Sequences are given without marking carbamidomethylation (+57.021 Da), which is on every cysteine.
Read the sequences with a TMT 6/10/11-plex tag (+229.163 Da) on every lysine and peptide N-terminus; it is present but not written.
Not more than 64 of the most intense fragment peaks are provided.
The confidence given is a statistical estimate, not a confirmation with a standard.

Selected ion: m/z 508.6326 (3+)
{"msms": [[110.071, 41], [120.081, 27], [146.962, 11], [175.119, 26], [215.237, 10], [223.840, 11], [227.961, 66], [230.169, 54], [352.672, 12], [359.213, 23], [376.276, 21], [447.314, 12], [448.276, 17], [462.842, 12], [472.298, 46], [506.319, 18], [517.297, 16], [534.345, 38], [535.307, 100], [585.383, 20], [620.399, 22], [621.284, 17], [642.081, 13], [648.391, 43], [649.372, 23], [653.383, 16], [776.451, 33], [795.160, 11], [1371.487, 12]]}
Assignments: b3 (535.307), intact tag (230.169), b4 (648.391), y3 (534.345), b5 (776.451), imm(F) (120.081), y4 (649.372), a4 (620.399), y1 (376.276), b2 (448.276), b3-H2O (517.297), y2 (447.314)
Best candidate: FASIQVDSAK, 99%
Theoretical neutral mass: 1522.8761 Da
Share of listed intensity explained: 53%
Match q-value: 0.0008
Taxon: Drosophila melanogaster
Neutral mass: 1522.876 Da
Order not fixed by the main ion series: F1-A2

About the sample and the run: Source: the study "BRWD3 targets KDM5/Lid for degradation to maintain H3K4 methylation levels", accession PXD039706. Material from Drosophila melanogaster was analysed. Sample details: material: embryos; time: 18-24 h after egg laying; extract: anti-HA immunoprecipitation; mixed conditions: BRWD3-HA IP and Oregon-R control IP, 3 replicates each. The protein sample was treated with trypsin for digestion. For these measurements the instrument was Orbitrap Fusion and fragmentation was done by HCD.